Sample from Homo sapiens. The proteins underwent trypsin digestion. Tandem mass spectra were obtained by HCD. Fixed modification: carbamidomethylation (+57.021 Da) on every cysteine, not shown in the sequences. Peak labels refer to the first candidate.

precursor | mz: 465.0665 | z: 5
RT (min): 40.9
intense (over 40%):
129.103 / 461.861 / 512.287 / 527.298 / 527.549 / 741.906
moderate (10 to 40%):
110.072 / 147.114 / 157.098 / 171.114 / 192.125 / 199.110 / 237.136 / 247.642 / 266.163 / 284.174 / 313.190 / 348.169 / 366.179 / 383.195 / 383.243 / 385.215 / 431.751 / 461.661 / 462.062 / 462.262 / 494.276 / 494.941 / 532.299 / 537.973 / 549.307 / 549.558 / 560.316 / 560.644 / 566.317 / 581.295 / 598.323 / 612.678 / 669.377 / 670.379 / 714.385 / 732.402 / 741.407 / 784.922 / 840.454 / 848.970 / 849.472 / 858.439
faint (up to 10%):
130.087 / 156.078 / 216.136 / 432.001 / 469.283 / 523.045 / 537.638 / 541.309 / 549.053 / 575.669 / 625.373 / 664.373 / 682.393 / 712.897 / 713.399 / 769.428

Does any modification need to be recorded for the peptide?
No, nothing to report.

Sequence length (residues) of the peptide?
The peptide has 21 residues.

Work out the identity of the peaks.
{"147.11": "y1", "284.17": "y2", "383.24": "y3", "192.13": "y3++", "512.29": "y4", "625.37": "y5", "682.39": "y6", "769.43": "y7", "385.22": "y7++", "741.91": "y13++", "494.94": "y13+++", "537.64": "y14+++", "670.38": "y18+++", "216.14": "b2", "313.19": "b3", "157.10": "b3++", "469.28": "b5", "598.32": "b6", "848.97": "b16++", "566.32": "b16+++", "129.10": "y1-H2O", "130.09": "y1-NH3", "266.16": "y2-H2O", "494.28": "y4-H2O", "247.64": "y4-H2O++", "199.11": "b2-NH3", "581.30": "b6-NH3", "840.45": "b16-NH3++", "461.66": "precursor-NH3^5", "171.11": "int GL", "237.14": "int VH", "348.17": "int EVH-H2O", "366.18": "int EVH", "383.20": "int PGVE", "110.07": "immonium H", "461.86": "precursor-NH3^5 isotope", "462.06": "precursor-NH3^5 2nd isotope", "462.26": "precursor-NH3^5 3rd isotope", "537.97": "y14+++ isotope", "849.47": "b16++ isotope"}

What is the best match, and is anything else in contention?
KSPGVEIKSLRELDSGLEVHK [confident]

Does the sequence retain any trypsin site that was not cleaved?
Cleavage did not occur after K1, K8 and R11; the total is 3.

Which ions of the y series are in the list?
y1, y2, y3, y4, y5, y6, y7, y13, y14 and y18.

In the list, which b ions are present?
b2, b3, b5, b6 and b16.

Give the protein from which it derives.
BTB/POZ domain-containing protein KCTD3 (KCTD3, Q9Y597), residues 710 to 730.